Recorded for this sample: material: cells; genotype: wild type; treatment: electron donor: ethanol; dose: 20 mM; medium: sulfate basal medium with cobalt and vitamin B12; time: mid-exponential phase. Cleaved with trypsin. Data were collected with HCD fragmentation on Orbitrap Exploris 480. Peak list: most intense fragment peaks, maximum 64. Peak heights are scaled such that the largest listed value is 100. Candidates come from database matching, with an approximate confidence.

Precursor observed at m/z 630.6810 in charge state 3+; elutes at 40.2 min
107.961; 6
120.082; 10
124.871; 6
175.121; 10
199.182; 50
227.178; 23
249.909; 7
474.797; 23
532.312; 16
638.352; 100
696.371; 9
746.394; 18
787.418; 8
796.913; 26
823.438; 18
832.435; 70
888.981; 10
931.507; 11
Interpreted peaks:
- imm. F, 120.082
- y1, 175.121
- a2, 199.182
- b2, 227.178
- y7++, 474.797
- y8++, 532.312
- y10++, 638.352
- y12++, 746.394
- y13++, 796.913
- y14-H2O++, 823.438
- y14++, 832.435
- y15++, 888.981
Putative peptide: LLATTDPDDLFLMLRR
ID confidence: 0.99
Molecular formula: C84H140N22O25S | Theoretical neutral mass: 1889.0081 Da | Share of listed intensity explained: 89% | Backbone bonds with an ion: 8 of 15 | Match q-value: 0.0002 | Measured neutral mass: 1889.021 Da | Order not shown by the fragments: T5-D6, P7-D8, L10-R15